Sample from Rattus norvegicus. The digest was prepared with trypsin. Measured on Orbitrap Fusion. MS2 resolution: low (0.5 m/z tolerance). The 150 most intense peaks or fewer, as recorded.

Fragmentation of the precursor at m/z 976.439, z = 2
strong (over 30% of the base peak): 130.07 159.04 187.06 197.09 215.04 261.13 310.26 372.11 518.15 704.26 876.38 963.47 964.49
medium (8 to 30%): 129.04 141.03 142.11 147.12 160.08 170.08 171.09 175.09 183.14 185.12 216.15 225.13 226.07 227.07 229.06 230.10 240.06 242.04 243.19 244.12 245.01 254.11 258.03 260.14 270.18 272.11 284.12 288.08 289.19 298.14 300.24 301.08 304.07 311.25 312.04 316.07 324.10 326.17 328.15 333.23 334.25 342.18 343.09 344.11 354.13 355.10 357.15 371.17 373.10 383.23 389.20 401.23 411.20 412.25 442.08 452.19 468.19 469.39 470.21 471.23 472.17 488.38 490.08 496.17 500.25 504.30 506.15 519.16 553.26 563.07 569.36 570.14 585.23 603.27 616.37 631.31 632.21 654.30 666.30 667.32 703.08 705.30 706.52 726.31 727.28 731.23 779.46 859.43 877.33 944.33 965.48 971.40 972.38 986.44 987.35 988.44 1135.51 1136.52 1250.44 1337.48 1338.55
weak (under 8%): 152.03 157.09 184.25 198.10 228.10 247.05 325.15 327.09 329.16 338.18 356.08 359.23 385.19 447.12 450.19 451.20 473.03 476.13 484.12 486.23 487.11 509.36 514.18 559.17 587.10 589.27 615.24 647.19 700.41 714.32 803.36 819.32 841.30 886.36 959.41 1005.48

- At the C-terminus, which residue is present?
  K, that is, lysine.

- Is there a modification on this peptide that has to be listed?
  Nope.

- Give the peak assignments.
  147.12 = y1; 261.13 = y2; 389.20 = y3; 518.15 = y4; 647.19 = y5; 704.26 = y6; 819.32 = y7; 876.38 = y8; 1135.51 = y10; 1250.44 = y11; 1337.48 = y12; 215.04 = b2; 328.15 = b3; 514.18 = b4; 615.24 = b5; 129.04 = y1-H2O; 130.07 = y1-NH3; 371.17 = y3-H2O; 500.25 = y4-H2O; 986.44 = y9-H2O; 987.35 = y9-NH3; 559.17 = y10-H2O²⁺; 197.09 = b2-H2O; 310.26 = b3-H2O; 187.06 = a2; 300.24 = a3; 486.23 = a4; 159.04 = imm W; 519.16 = y4 M+1; 705.30 = y6 M+1; 877.33 = y8 M+1; 988.44 = y9-NH3 M+1; 1136.52 = y10 M+1; 1338.55 = y12 M+1

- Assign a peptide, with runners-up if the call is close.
    LTLWTSDMQGDGEEQNK 99%

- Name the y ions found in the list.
  y1, y2, y3, y4, y5, y6, y7, y8, y10, y11 and y12.

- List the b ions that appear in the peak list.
  b2, b3, b4 and b5.